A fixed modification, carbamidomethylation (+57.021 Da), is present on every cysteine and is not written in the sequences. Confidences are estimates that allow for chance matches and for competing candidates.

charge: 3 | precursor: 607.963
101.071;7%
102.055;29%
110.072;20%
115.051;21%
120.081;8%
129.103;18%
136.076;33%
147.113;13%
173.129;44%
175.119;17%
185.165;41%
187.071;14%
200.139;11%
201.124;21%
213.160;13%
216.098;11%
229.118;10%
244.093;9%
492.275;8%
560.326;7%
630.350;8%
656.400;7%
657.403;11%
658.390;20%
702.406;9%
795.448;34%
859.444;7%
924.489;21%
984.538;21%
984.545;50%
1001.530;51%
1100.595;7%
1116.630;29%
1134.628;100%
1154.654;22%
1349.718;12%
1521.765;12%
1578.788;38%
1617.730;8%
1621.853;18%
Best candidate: GGEGGDTNPLEHVGVVER
Posterior probability: 0.99
Modified residues: none; Calculated monoisotopic mass: 1820.8653 Da; Explained intensity: 46%; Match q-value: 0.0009; Protein match: Sodium stibogluconate resistance protein (Tb07.27E10.660, Q57ZF5); Location: 176-193; Neutral mass: 1820.867 Da; Specificity: one end was not made by the enzyme
Peak labels: {"immonium E": 102.055, "immonium H": 110.072, "b2": 115.051, "y1": 175.119, "internal-GE": 187.071, "internal-VE-CO": 201.124, "a3": 216.098, "internal-VE": 229.118, "b3": 244.093, "y6": 658.390, "y7": 795.448, "y8": 924.489, "y10": 1134.628, "y12": 1349.718, "y14": 1521.765, "y15": 1578.788}

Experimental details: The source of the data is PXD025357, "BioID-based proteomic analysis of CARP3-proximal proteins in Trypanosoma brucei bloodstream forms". Species sampled: Trypanosoma brucei. BioID streptavidin enrichment; short SDS-PAGE single band, reduction, alkylation, in-gel trypsin digest; nanoLC C18 108 min gradient on Q Exactive, positive mode, top-12 data-dependent HCD. Experimental condition: material: cells; time: bloodstream form. Proteolysis: trypsin. Acquisition instrument: Q Exactive. Multiply charged fragments may be listed at their singly charged m/z, since the data were charge-deconvoluted.